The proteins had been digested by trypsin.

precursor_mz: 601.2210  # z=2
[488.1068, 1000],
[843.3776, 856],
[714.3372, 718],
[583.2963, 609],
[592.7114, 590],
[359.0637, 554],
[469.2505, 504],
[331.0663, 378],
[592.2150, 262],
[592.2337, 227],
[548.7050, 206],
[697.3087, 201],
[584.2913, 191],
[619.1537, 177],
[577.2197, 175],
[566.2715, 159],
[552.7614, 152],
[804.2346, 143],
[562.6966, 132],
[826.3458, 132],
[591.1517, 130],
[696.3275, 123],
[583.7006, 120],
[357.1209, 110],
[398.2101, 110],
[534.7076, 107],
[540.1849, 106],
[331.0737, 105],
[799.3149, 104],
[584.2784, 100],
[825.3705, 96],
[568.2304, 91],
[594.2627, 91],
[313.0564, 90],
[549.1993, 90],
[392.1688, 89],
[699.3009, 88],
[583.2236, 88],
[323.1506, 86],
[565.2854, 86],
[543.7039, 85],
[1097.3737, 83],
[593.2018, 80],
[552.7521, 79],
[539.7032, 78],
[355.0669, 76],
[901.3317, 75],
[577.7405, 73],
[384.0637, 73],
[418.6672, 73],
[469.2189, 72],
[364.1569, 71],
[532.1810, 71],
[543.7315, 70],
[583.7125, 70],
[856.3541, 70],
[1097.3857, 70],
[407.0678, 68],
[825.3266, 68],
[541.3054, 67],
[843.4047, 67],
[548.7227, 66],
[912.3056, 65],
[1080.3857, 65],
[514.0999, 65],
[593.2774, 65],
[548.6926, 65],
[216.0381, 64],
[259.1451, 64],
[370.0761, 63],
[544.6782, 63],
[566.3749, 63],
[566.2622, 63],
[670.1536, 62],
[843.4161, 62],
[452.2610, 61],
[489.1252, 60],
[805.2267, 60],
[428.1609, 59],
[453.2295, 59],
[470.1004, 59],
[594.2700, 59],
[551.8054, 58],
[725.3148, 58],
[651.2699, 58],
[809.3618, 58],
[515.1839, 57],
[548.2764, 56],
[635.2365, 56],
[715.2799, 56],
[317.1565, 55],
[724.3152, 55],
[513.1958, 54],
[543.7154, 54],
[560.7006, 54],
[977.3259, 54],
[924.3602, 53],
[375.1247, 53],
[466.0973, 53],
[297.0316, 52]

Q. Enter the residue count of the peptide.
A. 9 amino acid residues.

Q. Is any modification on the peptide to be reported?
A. Yes. Modification entry: phosphorylation on Y2.

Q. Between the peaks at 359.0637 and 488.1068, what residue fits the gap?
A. Measured gap 129.0431 versus residue mass 129.0426: a match to glutamate (E).

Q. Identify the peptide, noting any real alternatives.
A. DY[Phospho]EMNANHK (99%)

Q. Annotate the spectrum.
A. 331.0663 = a2; 359.0637 = b2; 398.2101 = y3; 469.2505 = y4; 470.1004 = b3-H2O; 488.1068 = b3; 534.7076 = y8-H2O++; 543.7039 = y8++; 566.2715 = y5-NH3; 583.2963 = y5; 591.1517 = a4; 592.2150 = parent-H2O++; 592.7114 = parent-NH3++; 619.1537 = b4; 697.3087 = y6-NH3; 714.3372 = y6; 804.2346 = b6; 825.3705 = y7-H2O; 826.3458 = y7-NH3; 843.3776 = y7

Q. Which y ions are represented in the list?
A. y3, y4, y5, y6, y7 and y8.